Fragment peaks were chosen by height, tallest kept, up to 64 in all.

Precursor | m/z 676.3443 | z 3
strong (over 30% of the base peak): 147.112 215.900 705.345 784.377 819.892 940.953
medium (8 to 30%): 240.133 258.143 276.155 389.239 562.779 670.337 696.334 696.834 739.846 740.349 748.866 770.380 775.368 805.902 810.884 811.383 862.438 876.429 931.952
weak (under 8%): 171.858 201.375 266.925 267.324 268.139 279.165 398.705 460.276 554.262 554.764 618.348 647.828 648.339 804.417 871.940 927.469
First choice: QRPREEQAEVADSAALEK (high, 99%)
Modifications: none | Monoisotopic mass: 2026.0079 Da | Mass error: +1.5 ppm | Backbone bonds with an ion: 11 of 17 | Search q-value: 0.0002 | Observed mass: 2026.011 Da | Order not fixed by the main ion series: Q1-R2, P3-E6, Q7-E9
Interpreted peaks: 147.112 -> y_1+, 258.143 -> y_2-H2O+, 268.139 -> b_2-NH3+, 276.155 -> y_2+, 389.239 -> y_3+, 398.705 -> b_6++, 460.276 -> y_4+, 554.262 -> b_9-NH3++, 554.764 -> b_9-NH3++ iso1, 562.779 -> b_9++, 618.348 -> y_6+, 647.828 -> b_11++, 670.337 -> prec-H2O+++, 696.334 -> b_12-H2O++, 696.834 -> b_12-NH3++, 705.345 -> b_12++, 739.846 -> b_13-H2O++, 740.349 -> b_13-NH3++, 748.866 -> b_13++, 775.368 -> b_14-H2O++, 784.377 -> b_14++, 804.417 -> y_8+, 810.884 -> b_15-H2O++, 811.383 -> b_15-NH3++, 819.892 -> b_15++, 871.940 -> y_16++, 876.429 -> b_16++, 931.952 -> b_17-H2O++, 940.953 -> b_17++

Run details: enzyme=trypsin. MS2 spectra: HCD, acquired on Q Exactive HF-X.